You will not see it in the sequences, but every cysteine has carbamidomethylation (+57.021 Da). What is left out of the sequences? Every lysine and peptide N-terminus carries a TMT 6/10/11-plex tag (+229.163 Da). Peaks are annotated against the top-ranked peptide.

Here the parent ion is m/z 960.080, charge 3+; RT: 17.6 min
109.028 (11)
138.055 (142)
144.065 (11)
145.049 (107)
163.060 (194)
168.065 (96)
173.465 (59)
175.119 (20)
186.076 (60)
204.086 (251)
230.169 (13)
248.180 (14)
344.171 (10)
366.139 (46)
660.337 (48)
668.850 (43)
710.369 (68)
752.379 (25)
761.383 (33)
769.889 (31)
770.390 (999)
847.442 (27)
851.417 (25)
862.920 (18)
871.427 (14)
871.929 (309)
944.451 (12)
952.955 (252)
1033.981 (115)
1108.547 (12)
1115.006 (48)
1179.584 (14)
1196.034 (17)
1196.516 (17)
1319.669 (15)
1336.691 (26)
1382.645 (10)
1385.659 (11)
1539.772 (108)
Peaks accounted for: no ion series assigned
Suggested sequence: none found
Observed mass: 2877.218 Da

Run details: Taxon: Thermochaetoides thermophila. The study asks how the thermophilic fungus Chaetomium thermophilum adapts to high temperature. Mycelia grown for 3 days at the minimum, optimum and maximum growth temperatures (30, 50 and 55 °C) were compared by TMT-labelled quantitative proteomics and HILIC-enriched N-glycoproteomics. Conditions of this sample: strain: CGMCC 3.17990; material: mycelium; medium: CCM medium; time: 3 days growth; temperature: 30, 50 and 55 °C mixed in one TMT set; fraction: 17. The enzyme used for digestion was trypsin. Fragment spectra were generated by HCD and measured on Q Exactive Plus.